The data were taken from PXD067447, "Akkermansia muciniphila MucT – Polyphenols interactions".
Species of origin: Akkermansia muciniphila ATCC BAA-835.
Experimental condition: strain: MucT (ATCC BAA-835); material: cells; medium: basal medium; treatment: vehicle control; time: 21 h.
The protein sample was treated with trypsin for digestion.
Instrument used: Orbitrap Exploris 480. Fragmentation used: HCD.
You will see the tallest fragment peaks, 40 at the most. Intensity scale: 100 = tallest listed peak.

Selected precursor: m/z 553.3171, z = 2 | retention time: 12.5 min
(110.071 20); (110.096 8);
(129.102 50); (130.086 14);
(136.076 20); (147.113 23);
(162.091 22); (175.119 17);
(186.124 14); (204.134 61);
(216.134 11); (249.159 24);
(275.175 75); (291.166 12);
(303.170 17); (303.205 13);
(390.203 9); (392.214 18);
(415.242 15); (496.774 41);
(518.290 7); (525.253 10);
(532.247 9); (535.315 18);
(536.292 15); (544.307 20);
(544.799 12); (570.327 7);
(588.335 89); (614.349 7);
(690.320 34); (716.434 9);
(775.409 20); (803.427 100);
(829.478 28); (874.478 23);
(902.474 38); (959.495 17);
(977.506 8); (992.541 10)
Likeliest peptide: no reliable match